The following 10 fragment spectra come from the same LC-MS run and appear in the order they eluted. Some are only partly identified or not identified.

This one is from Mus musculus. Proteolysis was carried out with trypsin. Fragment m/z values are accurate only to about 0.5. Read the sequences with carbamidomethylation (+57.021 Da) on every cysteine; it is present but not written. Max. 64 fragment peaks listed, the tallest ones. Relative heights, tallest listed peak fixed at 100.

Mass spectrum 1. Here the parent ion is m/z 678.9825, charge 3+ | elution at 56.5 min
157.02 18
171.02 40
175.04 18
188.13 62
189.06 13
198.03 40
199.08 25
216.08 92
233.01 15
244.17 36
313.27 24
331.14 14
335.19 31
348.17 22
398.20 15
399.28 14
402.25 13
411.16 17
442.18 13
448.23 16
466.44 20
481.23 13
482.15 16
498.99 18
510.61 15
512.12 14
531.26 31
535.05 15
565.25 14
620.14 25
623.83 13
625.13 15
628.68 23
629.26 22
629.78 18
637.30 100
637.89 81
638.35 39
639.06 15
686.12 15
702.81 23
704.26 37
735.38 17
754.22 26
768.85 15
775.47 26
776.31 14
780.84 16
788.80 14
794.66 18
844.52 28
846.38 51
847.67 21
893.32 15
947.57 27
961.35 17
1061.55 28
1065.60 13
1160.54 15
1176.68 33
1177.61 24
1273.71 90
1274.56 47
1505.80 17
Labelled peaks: 175.04: y_1 +R, 335.19: y_2 +C, 448.23: y_3 +L, 704.26: y_5 +QK, 775.47: y_6 +A, 846.38: y_7 +A, 947.57: y_8 +T, 1061.55: y_9 +N, 531.26: y_9²⁺, 1176.68: y_10 +D, 1273.71: y_11 +P, 637.30: y_11²⁺, 702.81: y_12²⁺ +M, 1505.80: y_13 +T, 788.80: y_14²⁺ +A, 961.35: y_17²⁺ +TDQ, 216.08: b_2 +NT, 331.14: b_3 +D, 794.66: b_15²⁺, 198.03: b_2-H2O, 442.18: b_4-NH3, 188.13: a_2, 776.31: y_6 iso1, 1177.61: y_10 iso1, 1274.56: y_11 iso1
Match: NTDQATMPDNTAAQKLCR (0.99)
Formula: C80H135N27O31S2 | Monoisotopic mass: 2033.9259 Da | Matched intensity: 52% | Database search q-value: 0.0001 | Protein match: Myosin-14 (Myh14, Q6URW6)

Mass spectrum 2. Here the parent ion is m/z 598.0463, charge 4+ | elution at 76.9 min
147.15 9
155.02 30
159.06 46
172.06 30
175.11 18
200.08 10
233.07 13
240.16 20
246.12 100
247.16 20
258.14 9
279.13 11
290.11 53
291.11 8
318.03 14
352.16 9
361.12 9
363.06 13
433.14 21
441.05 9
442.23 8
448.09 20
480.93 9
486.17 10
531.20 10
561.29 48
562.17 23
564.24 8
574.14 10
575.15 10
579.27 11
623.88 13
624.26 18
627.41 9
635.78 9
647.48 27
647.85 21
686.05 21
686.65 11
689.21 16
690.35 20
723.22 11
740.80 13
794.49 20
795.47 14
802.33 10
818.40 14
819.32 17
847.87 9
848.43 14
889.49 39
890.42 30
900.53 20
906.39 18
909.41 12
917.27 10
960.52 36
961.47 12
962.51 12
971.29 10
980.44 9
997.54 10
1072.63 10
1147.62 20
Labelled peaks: 175.11: y_1 +R, 246.12: y_2 +A, 361.12: y_3 +D, 561.29: y_5 +IS, 818.40: y_7 +EK, 889.49: y_8 +A, 960.52: y_9 +A, 172.06: b_2 +GN, 1072.63: b_21²⁺, 155.02: b_2-NH3, 433.14: b_4-NH3, 848.43: a_8, 448.09: y_4 or y_13-H2O³⁺, 159.06: Imm-W, 562.17: y_5 iso1, 961.47: y_9 iso1
Match: GNYDAAQRGPGGVWAAEKISDAR (0.99)
Formula: C102H157N33O34 | Monoisotopic mass: 2388.1571 Da | Matched intensity: 41% | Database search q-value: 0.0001 | Protein match: Serum amyloid A-2 protein (Saa2, P05367)

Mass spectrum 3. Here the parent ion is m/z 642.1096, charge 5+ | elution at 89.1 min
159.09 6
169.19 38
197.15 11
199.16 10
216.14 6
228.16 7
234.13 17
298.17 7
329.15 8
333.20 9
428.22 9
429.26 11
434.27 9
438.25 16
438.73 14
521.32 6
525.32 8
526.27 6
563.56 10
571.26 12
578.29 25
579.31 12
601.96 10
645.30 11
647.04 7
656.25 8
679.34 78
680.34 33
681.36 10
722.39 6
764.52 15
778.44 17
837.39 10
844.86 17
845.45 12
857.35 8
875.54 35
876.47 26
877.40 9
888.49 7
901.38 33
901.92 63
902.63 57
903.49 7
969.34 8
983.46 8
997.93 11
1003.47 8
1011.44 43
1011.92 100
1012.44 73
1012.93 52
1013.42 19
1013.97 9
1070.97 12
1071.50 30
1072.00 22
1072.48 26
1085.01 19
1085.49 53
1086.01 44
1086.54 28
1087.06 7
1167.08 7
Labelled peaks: 234.13: y_2 +SK, 333.20: y_3 +V, 434.27: y_4 +T, 521.32: y_5 +S, 578.29: y_6 +G, 679.34: y_7 +T, 778.44: y_8 +V, 875.54: y_9 +P, 438.25: y_9²⁺, 722.39: b_6, 837.39: b_7 +D, 764.52: b_12²⁺, 844.86: b_13²⁺ +C, 563.56: b_13³⁺, 901.38: b_14²⁺ +N, 1011.92: b_16²⁺ +YG, 1085.49: b_17²⁺ +F, 216.14: y_2-H2O, 199.16: a_2, 579.31: y_6 iso1, 680.34: y_7 iso1
Match: IIHRSDDEIRYECNYGFYPVTGSTVSK (0.99)
Formula: C141H212N38O46S | Monoisotopic mass: 3205.5139 Da | Matched intensity: 39% | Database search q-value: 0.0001

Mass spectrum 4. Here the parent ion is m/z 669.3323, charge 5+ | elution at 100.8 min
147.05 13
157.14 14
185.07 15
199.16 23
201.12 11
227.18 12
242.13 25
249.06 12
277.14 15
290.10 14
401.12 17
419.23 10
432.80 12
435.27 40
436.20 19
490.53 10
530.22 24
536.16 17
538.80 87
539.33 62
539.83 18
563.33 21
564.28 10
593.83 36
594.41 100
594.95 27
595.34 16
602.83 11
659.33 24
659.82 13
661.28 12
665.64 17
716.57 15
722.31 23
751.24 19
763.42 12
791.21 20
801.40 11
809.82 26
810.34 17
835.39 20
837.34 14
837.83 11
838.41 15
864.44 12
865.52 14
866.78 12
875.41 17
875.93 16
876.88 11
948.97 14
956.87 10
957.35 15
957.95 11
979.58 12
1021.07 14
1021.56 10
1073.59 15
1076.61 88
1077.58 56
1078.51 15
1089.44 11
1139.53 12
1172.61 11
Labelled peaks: 435.27: y_3 +PYR, 563.33: y_4 +K, 763.42: y_6 +SI, 864.44: y_7 +T, 432.80: y_7²⁺, 979.58: y_8 +D, 490.53: y_8²⁺, 1076.61: y_9 +P, 538.80: y_9²⁺, 1021.56: y_17²⁺, 290.10: b_2 +EC, 419.23: b_3 +E, 661.28: b_5 +EI, 1172.61: b_10, 809.82: b_14²⁺, 875.41: b_15²⁺ +M, 957.35: b_16²⁺ +Y, 157.14: y_1-H2O, 401.12: b_3-H2O, 530.22: b_4-H2O or b_8²⁺, 659.33: y_5-NH3 or y_11²⁺, 564.28: y_4 iso1, 1077.58: y_9 iso1
Match: ECEEIIRKGGETSEMYLIQPDTSIKPYR (0.99)
Formula: C144H232N38O49S2 | Monoisotopic mass: 3341.6272 Da | Matched intensity: 41% | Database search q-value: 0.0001 | Protein match: Fibrinogen beta chain (Fgb, Q8K0E8)

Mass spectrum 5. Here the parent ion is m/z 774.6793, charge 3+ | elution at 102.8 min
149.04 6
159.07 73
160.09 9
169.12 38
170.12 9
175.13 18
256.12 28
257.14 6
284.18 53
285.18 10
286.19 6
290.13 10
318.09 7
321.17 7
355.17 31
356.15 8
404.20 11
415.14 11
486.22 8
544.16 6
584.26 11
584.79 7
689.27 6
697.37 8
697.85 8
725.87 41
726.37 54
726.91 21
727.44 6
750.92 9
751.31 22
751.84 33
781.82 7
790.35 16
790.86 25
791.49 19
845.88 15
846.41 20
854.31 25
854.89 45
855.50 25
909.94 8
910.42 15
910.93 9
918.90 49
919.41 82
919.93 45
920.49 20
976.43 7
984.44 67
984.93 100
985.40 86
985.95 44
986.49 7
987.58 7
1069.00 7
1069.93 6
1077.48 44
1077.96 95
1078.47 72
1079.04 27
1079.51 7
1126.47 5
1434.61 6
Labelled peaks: 175.13: y_1 +R, 404.20: y_3 +TQ, 689.27: y_5 +RE, 584.26: y_8²⁺ +YWE, 697.37: y_10²⁺ +PE, 725.87: y_11²⁺ +G, 790.86: y_12²⁺ +E, 854.89: y_13²⁺ +Q, 919.41: y_14²⁺ +E, 984.93: y_15²⁺ +M, 1077.96: y_16²⁺ +W, 1126.47: y_17²⁺ +P, 751.31: y_17³⁺, 169.12: b_2 +AP, 355.17: b_3 +W, 486.22: b_4 +M, 909.94: y_14-H2O²⁺, 845.88: y_13-NH3²⁺ or y_13-H2O²⁺, 159.07: Imm-W, 356.15: b_3 iso1
Match: APWMEQEGPEYWERETQR (0.99)
Formula: C102H144N28O33S | Monoisotopic mass: 2321.0171 Da | Matched intensity: 41% | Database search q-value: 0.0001 | Protein match: H-2 class I histocompatibility antigen, Q10 alpha chain (H2-Q10, P01898)

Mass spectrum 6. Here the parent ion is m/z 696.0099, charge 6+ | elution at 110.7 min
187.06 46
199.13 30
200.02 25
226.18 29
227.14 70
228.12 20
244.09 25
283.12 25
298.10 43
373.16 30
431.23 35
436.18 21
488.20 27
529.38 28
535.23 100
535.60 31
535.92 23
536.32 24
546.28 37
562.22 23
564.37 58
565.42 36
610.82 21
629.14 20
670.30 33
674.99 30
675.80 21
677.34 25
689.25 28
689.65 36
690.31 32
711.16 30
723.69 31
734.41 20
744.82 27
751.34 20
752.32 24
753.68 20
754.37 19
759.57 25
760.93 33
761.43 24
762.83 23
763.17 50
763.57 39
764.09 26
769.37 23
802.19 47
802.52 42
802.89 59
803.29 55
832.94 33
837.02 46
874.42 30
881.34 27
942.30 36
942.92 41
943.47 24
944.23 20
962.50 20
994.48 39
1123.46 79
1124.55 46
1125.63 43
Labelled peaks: 431.23: y_4, 546.28: y_5 +D, 803.29: y_7 +KE, 874.42: y_8 +A, 488.20: y_9²⁺ +T, 689.25: y_13²⁺, 802.52: y_15²⁺ +PE, 942.92: y_18²⁺ +PAL, 760.93: y_22³⁺, 436.18: b_4, 535.23: b_5 +V, 751.34: b_7 +SE, 994.48: b_10 +EGG, 1123.46: b_11 +E, 562.22: b_11²⁺, 832.94: b_16²⁺, 763.17: b_22³⁺, 734.41: b_7-NH3, 1124.55: b_11 iso1
Match: AQVHVSEEGGEPEAMLQVLGPKPALPEGTEDTAKEDAANR (0.99)
Formula: C176H284N50O65S | Monoisotopic mass: 4170.0175 Da | Matched intensity: 35% | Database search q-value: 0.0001 | Protein match: Gelsolin (Gsn, P13020)

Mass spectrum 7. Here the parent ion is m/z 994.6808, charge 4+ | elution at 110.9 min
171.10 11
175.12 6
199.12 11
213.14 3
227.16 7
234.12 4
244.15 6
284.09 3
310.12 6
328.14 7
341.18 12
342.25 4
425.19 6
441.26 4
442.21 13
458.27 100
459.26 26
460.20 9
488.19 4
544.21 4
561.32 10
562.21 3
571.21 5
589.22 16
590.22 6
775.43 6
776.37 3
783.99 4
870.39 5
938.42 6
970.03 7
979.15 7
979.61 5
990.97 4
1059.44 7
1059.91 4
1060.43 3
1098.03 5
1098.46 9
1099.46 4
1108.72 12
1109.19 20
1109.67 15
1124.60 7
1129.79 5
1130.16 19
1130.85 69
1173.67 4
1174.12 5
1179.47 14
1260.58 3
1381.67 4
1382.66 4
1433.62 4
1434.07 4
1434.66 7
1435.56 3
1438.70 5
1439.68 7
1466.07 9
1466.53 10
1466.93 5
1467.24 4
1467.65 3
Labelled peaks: 175.12: y_1 +R, 458.27: y_4 +PSV, 775.43: y_7 +TTD, 938.42: y_8 +Y, 1098.46: y_9 +C, 1381.67: y_11 +PW, 1438.70: y_12 +G, 783.99: y_13²⁺ +K, 1130.16: y_29³⁺, 199.12: b_2 +TP, 328.14: b_3 +E, 442.21: b_4 +N, 589.22: b_5 +F, 1439.68: b_25²⁺, 441.26: y_4-NH3, 310.12: b_3-H2O, 425.19: b_4-NH3, 571.21: b_5-H2O, 171.10: a_2, 561.32: a_5, 459.26: y_4 iso1, 590.22: b_5 iso1, 776.37: y_7 iso1, 1099.46: y_9 iso1, 1382.66: y_11 iso1
Match: TPENFPDAGLEM(+15.99)NYCRNPDGDKGPWCYTTDPSVR (0.90)
Formula: C169H247N47O59S3 | Monoisotopic mass: 3974.6934 Da | Matched intensity: 49% | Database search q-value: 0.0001 | Protein match: Plasminogen (Plg, P20918)

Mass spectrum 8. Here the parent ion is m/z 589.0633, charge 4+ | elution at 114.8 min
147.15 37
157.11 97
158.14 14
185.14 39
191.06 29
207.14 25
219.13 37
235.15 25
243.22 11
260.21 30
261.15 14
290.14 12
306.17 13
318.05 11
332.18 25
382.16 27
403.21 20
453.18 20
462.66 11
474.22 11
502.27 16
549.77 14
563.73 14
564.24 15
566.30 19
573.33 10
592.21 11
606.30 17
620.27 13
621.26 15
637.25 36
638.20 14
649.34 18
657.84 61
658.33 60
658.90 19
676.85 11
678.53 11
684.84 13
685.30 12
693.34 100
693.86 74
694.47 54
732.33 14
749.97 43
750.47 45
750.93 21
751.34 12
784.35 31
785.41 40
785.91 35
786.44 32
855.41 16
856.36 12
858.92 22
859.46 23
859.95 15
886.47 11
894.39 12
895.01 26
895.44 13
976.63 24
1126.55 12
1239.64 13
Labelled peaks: 147.15: y_1 +K, 260.21: y_2 +L, 502.27: y_4 +EI, 657.84: y_11²⁺, 693.34: y_12²⁺ +A, 462.66: y_12³⁺, 749.97: y_13²⁺ +L, 785.41: y_14²⁺ +A, 859.46: y_15²⁺ +F, 573.33: y_15³⁺, 894.39: y_16²⁺ +A, 185.14: b_2 +AL, 332.18: b_3 +M(+15.99), 403.21: b_4 +A, 566.30: b_5 +Y, 637.25: b_6 +A, 784.35: b_7 +F, 855.41: b_8 +A, 606.30: b_12²⁺, 243.22: y_2-NH3, 157.11: a_2, 638.20: b_6 iso1
Match: ALM(+15.99)AYAFALAGNQNKRDEILK (0.70) or ALM(+15.99)AYAFALAGNQDKRNEILK (0.30)
The fragments do not clearly separate these candidates.

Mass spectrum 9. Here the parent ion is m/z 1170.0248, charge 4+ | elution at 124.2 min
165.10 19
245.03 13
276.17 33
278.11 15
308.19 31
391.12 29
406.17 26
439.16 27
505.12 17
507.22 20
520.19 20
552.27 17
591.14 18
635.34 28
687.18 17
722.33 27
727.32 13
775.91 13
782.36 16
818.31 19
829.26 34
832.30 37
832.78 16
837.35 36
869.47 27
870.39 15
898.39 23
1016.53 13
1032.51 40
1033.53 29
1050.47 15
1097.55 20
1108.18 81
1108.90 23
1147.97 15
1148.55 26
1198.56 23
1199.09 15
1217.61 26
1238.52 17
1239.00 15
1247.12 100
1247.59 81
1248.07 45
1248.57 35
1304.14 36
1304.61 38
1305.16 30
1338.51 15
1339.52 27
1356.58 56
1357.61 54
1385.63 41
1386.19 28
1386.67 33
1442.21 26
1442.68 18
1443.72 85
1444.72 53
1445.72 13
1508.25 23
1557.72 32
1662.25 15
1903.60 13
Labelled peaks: 406.17: y_3 +CVK, 507.22: y_4 +T, 635.34: y_6 +GA, 782.36: y_7 +F, 869.47: y_8 +S, 1032.51: y_9 +Y, 1217.61: y_11 +GK, 1443.72: y_13 +PE, 722.33: y_13²⁺, 1557.72: y_14 +N, 829.26: y_15²⁺ +V, 1097.55: y_19²⁺, 1147.97: y_20²⁺ +T, 1198.56: y_21²⁺ +T, 1247.12: y_22²⁺ +P, 1304.14: y_23²⁺ +N, 1385.63: y_24²⁺ +Y, 1442.21: y_25²⁺ +L, 1108.18: y_29³⁺, 276.17: b_2 +FQ, 391.12: b_3 +D, 520.19: b_4 +E, 591.14: b_5 +A, 1356.58: b_11, 727.32: b_12²⁺ +P, 775.91: b_13²⁺ +P, 832.30: b_14²⁺ +L, 1338.51: b_11-H2O, 1339.52: b_11-NH3, 870.39: y_8 iso1, 1033.53: y_9 iso1, 1357.61: b_11 iso1, 1444.72: y_13 iso1
Match: FQDEATCKDTCPPLMLYNPTTYQMDVNPEGKYSFGATCVK (0.99)
Formula: C203H306N50O67S5 | Monoisotopic mass: 4676.0678 Da | Matched intensity: 60% | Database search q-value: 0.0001 | Protein match: Epidermal growth factor receptor (Egfr, Q01279)

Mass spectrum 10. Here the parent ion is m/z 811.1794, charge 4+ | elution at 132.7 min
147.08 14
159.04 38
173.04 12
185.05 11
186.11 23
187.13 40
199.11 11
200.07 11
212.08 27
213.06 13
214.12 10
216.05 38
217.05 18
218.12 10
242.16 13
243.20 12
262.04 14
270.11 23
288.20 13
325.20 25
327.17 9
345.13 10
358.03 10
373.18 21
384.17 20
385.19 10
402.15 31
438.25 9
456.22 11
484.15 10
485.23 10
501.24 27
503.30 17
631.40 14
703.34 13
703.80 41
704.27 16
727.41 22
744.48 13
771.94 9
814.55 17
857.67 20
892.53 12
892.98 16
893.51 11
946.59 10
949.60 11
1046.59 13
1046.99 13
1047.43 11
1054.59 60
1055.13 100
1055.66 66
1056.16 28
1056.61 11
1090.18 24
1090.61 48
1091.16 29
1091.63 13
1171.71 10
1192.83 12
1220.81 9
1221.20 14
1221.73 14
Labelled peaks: 147.08: y_1 +K, 218.12: y_2 +A, 503.30: y_5 +TAI, 631.40: y_6 +K, 744.48: y_7 +L, 857.67: y_8 +L, 892.98: y_16²⁺, 1054.59: y_19²⁺ +PNI, 703.80: y_19³⁺, 1090.61: y_20²⁺ +A, 1220.81: y_23²⁺ +GGF, 187.13: b_2 +DA, 288.20: b_3 +T, 402.15: b_4 +N, 501.24: b_5 +V, 270.11: b_3-H2O, 484.15: b_5-NH3, 159.04: a_2, 384.17: b_4-H2O or y_4-H2O, 727.41: y_20³⁺ or y_7-NH3
Match: DATNVGDEGGFAPNILENKEALELLKTAIAK (0.98)
Formula: C142H233N37O49 | Monoisotopic mass: 3240.6878 Da | Matched intensity: 38% | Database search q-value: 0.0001 | Protein match: Alpha-enolase (Eno1, P17182)